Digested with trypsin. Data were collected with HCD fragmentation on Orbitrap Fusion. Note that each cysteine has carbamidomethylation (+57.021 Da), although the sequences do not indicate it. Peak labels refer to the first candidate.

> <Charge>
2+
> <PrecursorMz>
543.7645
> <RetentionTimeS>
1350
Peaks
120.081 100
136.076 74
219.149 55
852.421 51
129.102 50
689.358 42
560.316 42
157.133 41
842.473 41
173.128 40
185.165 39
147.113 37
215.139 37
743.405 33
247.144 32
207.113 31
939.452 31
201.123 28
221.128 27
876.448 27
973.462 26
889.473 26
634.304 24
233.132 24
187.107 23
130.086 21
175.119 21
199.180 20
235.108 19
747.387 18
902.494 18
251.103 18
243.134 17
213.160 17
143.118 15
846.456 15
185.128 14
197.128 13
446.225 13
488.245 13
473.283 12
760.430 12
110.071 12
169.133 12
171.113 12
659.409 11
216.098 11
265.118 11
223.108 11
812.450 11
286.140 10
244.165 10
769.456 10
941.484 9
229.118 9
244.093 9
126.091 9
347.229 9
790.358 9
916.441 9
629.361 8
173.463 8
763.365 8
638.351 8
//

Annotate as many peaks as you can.
- imm(F), 120.081
- imm(Y), 136.076
- y7, 852.421
- y6, 689.358
- y5, 560.316
- a2, 207.113
- y8, 939.452
- y1, 175.119
- b2, 235.108
- y4, 473.283

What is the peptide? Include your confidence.
FSYESGQIR 99%

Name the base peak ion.
The identity of the m/z 120.081 peak is imm(F): the immonium ion of phenylalanine.

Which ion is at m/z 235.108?
The peak at m/z 235.108 comes from b2, that is, the first 2 residues (FS), charge 1+.

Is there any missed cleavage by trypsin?
There are none.

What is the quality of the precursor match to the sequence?
The m/z should be 543.7644 in theory, so the error is +0.3 ppm.